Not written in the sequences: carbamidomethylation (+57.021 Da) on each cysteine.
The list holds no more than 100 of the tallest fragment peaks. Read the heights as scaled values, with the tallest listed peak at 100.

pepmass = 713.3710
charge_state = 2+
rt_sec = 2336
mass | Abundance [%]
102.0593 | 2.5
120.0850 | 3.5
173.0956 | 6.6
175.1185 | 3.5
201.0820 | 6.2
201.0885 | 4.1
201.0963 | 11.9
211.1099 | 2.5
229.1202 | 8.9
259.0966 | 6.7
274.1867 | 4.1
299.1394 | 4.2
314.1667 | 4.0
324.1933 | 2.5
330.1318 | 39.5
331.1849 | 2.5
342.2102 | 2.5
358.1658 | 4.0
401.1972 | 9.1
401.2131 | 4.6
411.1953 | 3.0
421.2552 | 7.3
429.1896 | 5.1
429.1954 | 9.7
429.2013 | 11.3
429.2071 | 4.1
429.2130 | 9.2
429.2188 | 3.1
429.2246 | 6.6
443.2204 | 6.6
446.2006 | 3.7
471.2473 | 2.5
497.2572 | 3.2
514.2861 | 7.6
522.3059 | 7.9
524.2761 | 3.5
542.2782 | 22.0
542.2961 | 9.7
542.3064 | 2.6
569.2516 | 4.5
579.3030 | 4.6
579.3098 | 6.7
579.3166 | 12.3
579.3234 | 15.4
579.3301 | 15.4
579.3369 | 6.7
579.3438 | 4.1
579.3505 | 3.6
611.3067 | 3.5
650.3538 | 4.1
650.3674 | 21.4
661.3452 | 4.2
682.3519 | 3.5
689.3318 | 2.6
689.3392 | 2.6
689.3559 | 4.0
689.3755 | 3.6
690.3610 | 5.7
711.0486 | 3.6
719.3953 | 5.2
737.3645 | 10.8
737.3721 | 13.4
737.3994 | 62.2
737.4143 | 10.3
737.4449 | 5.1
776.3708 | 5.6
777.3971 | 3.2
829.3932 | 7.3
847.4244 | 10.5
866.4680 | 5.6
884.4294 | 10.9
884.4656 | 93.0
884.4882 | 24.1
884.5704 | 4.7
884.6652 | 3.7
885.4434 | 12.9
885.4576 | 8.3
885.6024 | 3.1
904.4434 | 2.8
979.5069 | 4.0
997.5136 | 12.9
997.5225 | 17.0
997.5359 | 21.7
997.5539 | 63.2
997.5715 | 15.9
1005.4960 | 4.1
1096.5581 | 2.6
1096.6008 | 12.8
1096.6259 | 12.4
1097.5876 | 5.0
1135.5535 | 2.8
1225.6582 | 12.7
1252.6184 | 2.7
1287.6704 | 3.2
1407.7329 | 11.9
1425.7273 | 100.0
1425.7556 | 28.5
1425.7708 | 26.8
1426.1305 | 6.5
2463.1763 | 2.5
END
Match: AEEVLFSAGTFVR
Confidence: 0.99
Modified residues: none
Molecular formula: C65H100N16O20
Monoisotopic mass: 1424.7300 Da
Mass error: -1.8 ppm
Bonds covered: 11 of 12
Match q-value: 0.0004
Protein match: Retinoic acid receptor responder protein 2 (Rarres2, Q9DD06)
Location: 57-69
Observed mass: 1424.727 Da
Residues whose order the peaks leave open: A1-E2
Fragment annotation:
* 175.1185 = y1
* 201.0885 = b2
* 211.1099 = int. EV-H2O
* 229.1202 = int. EV
* 274.1867 = y2
* 330.1318 = b3
* 411.1953 = b4-H2O
* 421.2552 = y3
* 429.1954 = b4
* 471.2473 = int. EEVL
* 514.2861 = a5
* 522.3059 = y4
* 524.2761 = b5-H2O
* 542.2782 = b5
* 579.3234 = y5
* 650.3674 = y6
* 689.3559 = b6
* 719.3953 = y7-H2O
* 737.3994 = y7
* 776.3708 = b7
* 829.3932 = b8-H2O
* 847.4244 = b8
* 866.4680 = y8-H2O
* 884.4656 = y8
* 904.4434 = b9
* 997.5539 = y9
* 1005.4960 = b10
* 1096.6259 = y10
* 1225.6582 = y11

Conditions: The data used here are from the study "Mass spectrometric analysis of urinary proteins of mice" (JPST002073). The biological material was derived from Mus musculus. Conditions of this sample: material: urine. Digestion: trypsin. Run on TripleTOF 5600.